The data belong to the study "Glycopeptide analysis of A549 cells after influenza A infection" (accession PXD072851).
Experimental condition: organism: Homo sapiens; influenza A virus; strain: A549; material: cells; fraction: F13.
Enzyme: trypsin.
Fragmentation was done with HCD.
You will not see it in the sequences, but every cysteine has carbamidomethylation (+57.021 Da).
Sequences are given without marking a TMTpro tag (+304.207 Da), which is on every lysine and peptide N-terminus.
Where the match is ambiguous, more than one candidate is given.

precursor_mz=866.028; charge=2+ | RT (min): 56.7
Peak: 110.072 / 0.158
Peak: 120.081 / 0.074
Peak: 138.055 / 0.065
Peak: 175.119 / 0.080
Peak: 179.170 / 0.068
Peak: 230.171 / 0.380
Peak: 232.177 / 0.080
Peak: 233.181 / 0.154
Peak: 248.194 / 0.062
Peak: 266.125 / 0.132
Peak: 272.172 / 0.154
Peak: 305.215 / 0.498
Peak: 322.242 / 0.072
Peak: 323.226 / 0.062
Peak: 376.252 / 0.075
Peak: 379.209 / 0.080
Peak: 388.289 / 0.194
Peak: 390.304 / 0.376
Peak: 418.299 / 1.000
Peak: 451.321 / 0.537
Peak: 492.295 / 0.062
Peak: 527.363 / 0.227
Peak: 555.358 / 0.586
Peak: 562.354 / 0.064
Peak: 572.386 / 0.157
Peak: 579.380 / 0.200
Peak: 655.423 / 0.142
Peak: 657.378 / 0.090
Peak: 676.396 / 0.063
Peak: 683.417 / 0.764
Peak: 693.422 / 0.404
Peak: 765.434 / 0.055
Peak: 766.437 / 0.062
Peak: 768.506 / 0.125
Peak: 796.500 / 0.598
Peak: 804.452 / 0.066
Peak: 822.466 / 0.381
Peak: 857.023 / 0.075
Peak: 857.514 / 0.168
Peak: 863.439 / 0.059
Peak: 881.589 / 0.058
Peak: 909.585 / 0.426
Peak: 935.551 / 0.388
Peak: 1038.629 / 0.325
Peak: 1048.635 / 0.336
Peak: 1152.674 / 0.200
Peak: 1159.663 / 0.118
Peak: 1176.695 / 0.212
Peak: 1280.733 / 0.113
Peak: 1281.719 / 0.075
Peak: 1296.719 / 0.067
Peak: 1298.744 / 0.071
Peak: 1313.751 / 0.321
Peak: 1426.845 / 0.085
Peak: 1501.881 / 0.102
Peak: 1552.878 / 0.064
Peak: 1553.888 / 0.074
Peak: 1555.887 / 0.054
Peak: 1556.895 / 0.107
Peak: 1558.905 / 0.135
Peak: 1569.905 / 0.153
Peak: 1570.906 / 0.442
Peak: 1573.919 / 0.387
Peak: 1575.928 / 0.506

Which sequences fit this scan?
LHQLLENQK - confident

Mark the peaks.
  451.321 y1
  579.380 y2
  693.422 y3
  822.466 y4
  935.551 y5
  1048.635 y6
  1176.695 y7
  1313.751 y8
  657.378 y8^2
  418.299 b1
  555.358 b2
  683.417 b3
  796.500 b4
  909.585 b5
  1038.629 b6
  1152.674 b7
  1280.733 b8
  562.354 y2-NH3
  676.396 y3-NH3
  804.452 y4-H2O
  1159.663 y7-NH3
  1296.719 y8-NH3
  390.304 a1
  527.363 a2
  655.423 a3
  768.506 a4
  881.589 a5
  857.023 precursor-H2O^2
  857.514 precursor-NH3^2
  266.125 internal HQ
  379.209 internal HQL
  492.295 internal HQLL
  110.072 immonium H
  305.215 tag ion

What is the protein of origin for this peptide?
Uveal autoantigen with coiled-coil domains and ankyrin repeats (UACA, Q9BZF9, Homo sapiens), residues 1152 to 1160.

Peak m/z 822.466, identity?
m/z 822.466 is identified as y4, representing the last 4 residues (ENQK), charge 1+.